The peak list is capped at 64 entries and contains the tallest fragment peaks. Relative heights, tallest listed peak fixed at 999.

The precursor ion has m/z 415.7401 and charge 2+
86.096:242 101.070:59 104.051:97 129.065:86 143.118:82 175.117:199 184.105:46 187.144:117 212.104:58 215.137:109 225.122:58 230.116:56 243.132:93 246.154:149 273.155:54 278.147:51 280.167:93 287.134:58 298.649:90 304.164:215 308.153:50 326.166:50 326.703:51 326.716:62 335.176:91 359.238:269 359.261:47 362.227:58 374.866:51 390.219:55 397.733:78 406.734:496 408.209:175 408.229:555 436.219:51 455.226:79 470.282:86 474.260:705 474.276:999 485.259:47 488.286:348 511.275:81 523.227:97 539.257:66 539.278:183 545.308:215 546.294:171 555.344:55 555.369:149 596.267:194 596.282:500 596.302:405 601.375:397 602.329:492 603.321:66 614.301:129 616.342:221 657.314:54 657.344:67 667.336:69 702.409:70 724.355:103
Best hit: QTLELAR
Match confidence: weak
Close rivals: QTLEIAR (weak)
Fragment annotation (best match): 86.10: immonium L/I | 101.07: a1 | 175.12: y1 | 212.10: b2-18 | 230.12: b2 | 246.15: y2 | 326.17: b3-17 | 359.24: y3 | 406.73: precursor-18^2 | 488.29: y4 | 601.38: y5 | 702.41: y6

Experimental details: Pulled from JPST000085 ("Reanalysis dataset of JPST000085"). Sample source (organism): Homo sapiens. Deep single-shot proteome profiling of a human induced pluripotent stem cell line using a two-meter monolithic silica C18 capillary column without prefractionation. There are no experimental groups; runs appear to be repeated analyses of three samples. Sample conditions: strain: 585A1 induced pluripotent stem cell line; material: cells. enzyme=trypsin. For these measurements the instrument was TripleTOF 5600.